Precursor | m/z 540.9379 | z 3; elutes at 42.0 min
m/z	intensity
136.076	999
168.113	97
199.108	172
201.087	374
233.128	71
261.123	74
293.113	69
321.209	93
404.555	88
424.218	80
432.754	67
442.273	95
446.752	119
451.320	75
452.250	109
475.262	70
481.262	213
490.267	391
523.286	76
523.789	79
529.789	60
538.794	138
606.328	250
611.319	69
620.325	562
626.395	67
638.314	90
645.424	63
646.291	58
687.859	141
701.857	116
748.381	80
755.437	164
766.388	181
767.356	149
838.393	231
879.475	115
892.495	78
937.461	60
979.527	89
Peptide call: (+304.21)-HLAEHSPYYEA
Chance of being right: 0.99
Modifications: a TMTpro tag on the N-terminus
Calculated mass: 1619.7905 Da
Matched intensity: 61%
Backbone bonds with an ion: 8 of 10
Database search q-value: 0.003
From protein: Heat shock protein 75 kDa, mitochondrial (Trap1, Q9CQN1)
Protein positions: 508-518
Organism: Mus musculus
Precursor neutral mass: 1619.792 Da
Annotated peaks:
136.08,immonium Y
201.09,y2-H2O
233.13,int. PY-CO
261.12,int. PY
293.11,int. YE
442.27,b1
446.75,b5^2
481.26,b6-H2O^2
490.27,b6^2
529.79,b7-H2O^2
538.79,b7^2
611.32,b8-H2O^2
620.33,b8^2
626.40,b3
701.86,b9^2
755.44,b4
892.50,b5
979.53,b6

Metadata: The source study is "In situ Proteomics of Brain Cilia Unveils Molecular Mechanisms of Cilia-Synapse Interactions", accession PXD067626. Sample source (organism): Mus musculus. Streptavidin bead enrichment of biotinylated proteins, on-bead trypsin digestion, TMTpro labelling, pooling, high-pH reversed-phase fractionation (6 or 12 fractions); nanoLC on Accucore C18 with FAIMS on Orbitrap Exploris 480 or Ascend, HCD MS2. Sample details: extract: streptavidin-enriched biotinylated proteins; fraction: fraction 2. The digestion used trypsin. Fragmentation | HCD.